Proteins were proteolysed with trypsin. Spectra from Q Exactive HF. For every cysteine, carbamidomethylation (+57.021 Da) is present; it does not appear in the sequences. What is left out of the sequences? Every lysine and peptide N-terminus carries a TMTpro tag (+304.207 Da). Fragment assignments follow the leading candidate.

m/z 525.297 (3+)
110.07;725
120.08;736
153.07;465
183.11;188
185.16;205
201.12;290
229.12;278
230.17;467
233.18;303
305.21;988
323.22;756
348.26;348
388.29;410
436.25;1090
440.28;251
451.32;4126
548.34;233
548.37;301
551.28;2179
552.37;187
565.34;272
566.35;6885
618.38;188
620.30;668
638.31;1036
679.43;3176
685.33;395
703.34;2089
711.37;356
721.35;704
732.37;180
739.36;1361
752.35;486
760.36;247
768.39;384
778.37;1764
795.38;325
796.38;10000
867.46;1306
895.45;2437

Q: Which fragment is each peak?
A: y1 +K 451.32; y2 +D 566.35; y3 +L 679.43; b1 +M 436.25; b2 +D 551.28; b3 +S 638.31; b4 +T 739.36; b5 +G 796.38; b6 +V 895.45; y2-H2O 548.34; b3-H2O 620.30; b4-H2O 721.35; b5-H2O 778.37; a4 711.37; a5 768.39; a6 867.46; internal LD-CO 201.12; internal LD 229.12; tag ion 305.21

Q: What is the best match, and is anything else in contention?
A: MDSTGVLDK
Certainty: almost certain
Close rivals: none found